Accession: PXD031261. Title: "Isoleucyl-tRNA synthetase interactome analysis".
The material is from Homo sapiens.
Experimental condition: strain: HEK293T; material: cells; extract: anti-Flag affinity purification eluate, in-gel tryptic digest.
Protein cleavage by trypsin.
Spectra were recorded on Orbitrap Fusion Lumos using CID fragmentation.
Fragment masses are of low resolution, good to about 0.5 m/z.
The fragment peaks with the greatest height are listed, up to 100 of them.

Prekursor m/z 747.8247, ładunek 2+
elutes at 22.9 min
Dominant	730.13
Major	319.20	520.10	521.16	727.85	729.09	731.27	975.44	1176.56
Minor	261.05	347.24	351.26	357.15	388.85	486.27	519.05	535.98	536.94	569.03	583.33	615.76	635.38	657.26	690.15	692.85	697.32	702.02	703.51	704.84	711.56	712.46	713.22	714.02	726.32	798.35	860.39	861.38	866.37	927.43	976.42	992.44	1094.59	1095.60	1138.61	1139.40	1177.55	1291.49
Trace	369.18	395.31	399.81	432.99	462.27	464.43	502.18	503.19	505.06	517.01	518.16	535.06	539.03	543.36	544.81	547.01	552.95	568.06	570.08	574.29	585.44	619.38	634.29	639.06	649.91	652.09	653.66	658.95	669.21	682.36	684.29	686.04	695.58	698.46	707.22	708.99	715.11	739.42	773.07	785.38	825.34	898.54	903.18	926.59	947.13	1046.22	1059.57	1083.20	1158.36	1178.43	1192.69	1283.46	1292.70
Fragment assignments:
mz,ion
319.20,y3
697.32,y6
860.39,y7
975.44,y8
1138.61,y9
712.46,y12^2+
357.15,b4
520.10,b5
635.38,b6
798.35,b7
926.59,b8
1176.56,b10
1291.49,b11
502.18,b5-H2O
1059.57,b9-H2O
1158.36,b10-H2O
898.54,a8
698.46,y6 M+1
861.38,y7 M+1
976.42,y8 M+1
1177.55,b10 M+1
Proposed peptides:
* ALGDYDYKC(+47.98)VDGK 75%
* none of these 25%
Neutral mass: 1493.635 Da